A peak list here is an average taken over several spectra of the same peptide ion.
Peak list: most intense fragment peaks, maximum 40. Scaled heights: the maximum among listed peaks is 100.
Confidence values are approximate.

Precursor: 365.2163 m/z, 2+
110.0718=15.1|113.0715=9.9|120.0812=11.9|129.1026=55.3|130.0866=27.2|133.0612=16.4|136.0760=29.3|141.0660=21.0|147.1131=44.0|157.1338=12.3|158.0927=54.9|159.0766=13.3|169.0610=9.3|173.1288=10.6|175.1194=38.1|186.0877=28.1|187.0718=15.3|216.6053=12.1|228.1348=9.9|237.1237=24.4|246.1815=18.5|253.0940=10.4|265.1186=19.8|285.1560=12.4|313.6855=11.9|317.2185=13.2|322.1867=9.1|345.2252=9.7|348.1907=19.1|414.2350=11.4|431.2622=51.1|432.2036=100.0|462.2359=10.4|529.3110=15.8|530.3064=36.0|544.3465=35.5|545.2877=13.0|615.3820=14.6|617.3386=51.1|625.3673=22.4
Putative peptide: NAINAVK
P(correct): 99%
Other candidates: none in contention
PTMs: none
Formula: C31H56N10O10
Monoisotopic mass: 728.4181 Da
Share of listed intensity explained: 40%
Bond coverage: 6 of 6
Source protein: L-serine dehydratase TdcG (tdcG, P42630)
Taxon: Escherichia coli
Fragment assignments:
129.1026,y1-H2O
130.0866,y1-NH3
147.1131,y1
158.0927,a2
169.0610,b2-NH3
186.0877,b2
246.1815,y2
285.1560,internal-NAV
317.2185,y3
414.2350,y4-NH3
431.2622,y4
544.3465,y5
615.3820,y6

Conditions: Organism: Escherichia coli. Method used for fragmentation: HCD.